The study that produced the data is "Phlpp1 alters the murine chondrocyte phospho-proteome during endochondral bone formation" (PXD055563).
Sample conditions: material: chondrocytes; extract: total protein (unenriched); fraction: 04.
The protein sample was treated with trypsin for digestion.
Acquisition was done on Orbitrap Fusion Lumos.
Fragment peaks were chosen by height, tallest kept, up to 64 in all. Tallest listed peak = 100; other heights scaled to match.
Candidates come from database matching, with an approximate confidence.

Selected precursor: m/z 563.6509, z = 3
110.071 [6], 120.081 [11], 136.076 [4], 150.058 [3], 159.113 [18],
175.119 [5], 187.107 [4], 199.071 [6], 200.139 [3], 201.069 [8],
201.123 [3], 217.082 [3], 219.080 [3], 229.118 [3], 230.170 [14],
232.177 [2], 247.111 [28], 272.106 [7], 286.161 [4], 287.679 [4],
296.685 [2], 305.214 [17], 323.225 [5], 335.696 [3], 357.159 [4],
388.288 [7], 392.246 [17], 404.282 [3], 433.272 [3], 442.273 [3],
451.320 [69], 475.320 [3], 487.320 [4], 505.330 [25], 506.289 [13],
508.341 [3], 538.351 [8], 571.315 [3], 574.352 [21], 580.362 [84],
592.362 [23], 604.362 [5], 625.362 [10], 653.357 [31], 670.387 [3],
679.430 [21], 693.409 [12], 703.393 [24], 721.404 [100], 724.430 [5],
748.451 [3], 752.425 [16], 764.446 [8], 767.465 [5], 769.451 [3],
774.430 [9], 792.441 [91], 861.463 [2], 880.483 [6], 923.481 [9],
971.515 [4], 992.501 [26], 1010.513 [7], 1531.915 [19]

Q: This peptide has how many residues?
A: 10 residues in total.

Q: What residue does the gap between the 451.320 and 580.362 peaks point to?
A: The residue mass of glutamate (E) is 129.043, which matches the gap of 129.042.

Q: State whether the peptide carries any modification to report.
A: Yes, modified as follows: a TMTpro tag on the N-terminus and a TMTpro tag on K10.

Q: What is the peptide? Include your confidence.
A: [TMTpro]-SLSEAMSVEK[TMTpro], 0.99

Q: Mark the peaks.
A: internal SV-CO = 159.113, internal SV = 187.107, internal SE-H2O = 199.071, internal MS-H2O = 201.069, internal LS = 201.123, internal SE = 217.082, internal MS = 219.080, internal VE = 229.118, cleaved tag = 305.214, b1 = 392.246, y1 = 451.320, b2-H2O = 487.320, b2 = 505.330, b3-H2O = 574.352, y2 = 580.362, b3 = 592.362, y3 = 679.430, a4 = 693.409, b4-H2O = 703.393, b4 = 721.404, y4-H2O = 748.451, a5 = 764.446, b5-H2O = 774.430, b5 = 792.441, y5-NH3 = 880.483, b6 = 923.481, b7-H2O = 992.501, b7 = 1010.513